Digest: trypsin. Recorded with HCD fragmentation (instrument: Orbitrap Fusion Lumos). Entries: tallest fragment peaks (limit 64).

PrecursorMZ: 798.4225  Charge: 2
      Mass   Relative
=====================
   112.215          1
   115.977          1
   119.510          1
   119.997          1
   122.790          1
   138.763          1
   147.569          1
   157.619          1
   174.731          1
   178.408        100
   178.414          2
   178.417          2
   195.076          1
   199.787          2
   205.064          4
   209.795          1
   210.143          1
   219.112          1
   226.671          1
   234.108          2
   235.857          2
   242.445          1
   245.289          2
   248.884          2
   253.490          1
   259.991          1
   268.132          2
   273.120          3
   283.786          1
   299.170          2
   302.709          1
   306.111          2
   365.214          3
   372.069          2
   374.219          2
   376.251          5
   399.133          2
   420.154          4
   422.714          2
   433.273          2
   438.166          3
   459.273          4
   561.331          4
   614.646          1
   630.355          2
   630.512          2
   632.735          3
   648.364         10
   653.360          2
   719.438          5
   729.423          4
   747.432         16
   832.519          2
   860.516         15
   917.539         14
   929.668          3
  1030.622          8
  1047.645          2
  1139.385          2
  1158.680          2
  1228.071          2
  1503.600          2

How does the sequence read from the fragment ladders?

The precursor ion at m/z 798.4225 carries charge 2+, so its neutral mass is 1594.830 Da.

b ladder as read from the N-terminus, with a proton (1.007) as the base:
b1 376.251: +375.244 = A with the terminal +304.21
b2 433.273: +57.022 = G
b3 561.331: +128.058 = Q
b4 648.364: +87.033 = S
b5 747.432: +99.068 = V
b6 860.516: +113.084 = L/I
b7 917.539: +57.023 = G
b8 1030.622: +113.083 = L/I
b9 1158.680: +128.058 = Q
Spacing between the final b ion and MH+ minus water: 419.15 = unidentified residues

These steps get as far as [TMTpro]-AGQSVLGLQ<419.15>, leaving the gaps open. Leu and Ile weigh the same, so both are written L.

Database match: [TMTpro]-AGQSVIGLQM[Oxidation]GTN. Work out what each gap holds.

The gap of 419.15 is M[Oxidation]GTN, calculated 419.147.
Whole peptide: calculated 1594.831 Da, measured 1594.830.

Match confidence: confident, 99%
Fragment assignments: 234.108 = y2, 273.120 = y3-H2O, 299.170 = int GLQ, 306.111 = int M[Oxidation]GT, 376.251 = b1, 420.154 = y4-H2O, 433.273 = b2, 438.166 = y4, 561.331 = b3, 630.355 = b4-H2O, 648.364 = b4, 719.438 = a5, 729.423 = b5-H2O, 747.432 = b5, 832.519 = a6, 860.516 = b6, 917.539 = b7, 1030.622 = b8, 1158.680 = b9